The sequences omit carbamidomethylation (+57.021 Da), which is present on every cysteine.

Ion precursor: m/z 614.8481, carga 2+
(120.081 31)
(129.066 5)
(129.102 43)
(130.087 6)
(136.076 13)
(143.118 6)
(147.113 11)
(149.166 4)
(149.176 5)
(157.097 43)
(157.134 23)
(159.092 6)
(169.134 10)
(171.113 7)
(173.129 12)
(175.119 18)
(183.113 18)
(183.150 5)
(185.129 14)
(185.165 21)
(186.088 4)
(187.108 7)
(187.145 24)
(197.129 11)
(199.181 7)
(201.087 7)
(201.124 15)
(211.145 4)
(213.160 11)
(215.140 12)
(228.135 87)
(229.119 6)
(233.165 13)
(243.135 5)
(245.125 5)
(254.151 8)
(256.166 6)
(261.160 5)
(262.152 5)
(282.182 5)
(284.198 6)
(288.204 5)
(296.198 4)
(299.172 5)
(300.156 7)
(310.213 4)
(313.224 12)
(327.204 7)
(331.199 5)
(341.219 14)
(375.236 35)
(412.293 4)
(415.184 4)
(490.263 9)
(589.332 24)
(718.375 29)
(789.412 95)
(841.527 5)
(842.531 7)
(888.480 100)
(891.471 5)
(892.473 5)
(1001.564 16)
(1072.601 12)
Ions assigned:
mz,ion
888.48,y8
789.41,y7
228.14,b3
129.10,a2
157.10,b2
375.24,y3
718.38,y6
589.33,y5
157.13,internal-AI-28
185.17,internal-IV-28
183.11,internal-LS-18
175.12,y1
1001.56,y9
201.12,internal-LS
185.13,internal-AI
341.22,b4
1072.60,y10
313.22,a4
173.13,internal-LS-28
213.16,internal-IV
490.26,y4
201.09,internal-AE
171.11,internal-VA
300.16,internal-VAE
284.20,internal-VAI
143.12,internal-VA-28
229.12,internal-EV
262.15,y2
245.13,y2-17
415.18,internal-AEVD
Interpretation: GVAIVAEVDLSR - 99%
PTMs: none
Molecular formula: C53H93N15O18
Mass error: -0.5 ppm
Cleavages seen: 10 of 11
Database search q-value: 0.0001
Protein: Urocanate hydratase (hutU, D5RDU2)
Location: 273-284
Protein's organism: Fusobacterium nucleatum
Observed mass: 1227.682 Da
Stretches of unproven order: G1-V2

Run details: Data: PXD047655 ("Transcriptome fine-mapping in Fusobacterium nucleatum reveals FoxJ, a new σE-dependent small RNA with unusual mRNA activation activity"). Source species: Fusobacterium nucleatum subsp. nucleatum ATCC 23726. Sample conditions: strain: ATCC 23726; material: cells; genome: NZ_CP028109.1. Digest: trypsin. These are HCD spectra acquired on Orbitrap Fusion.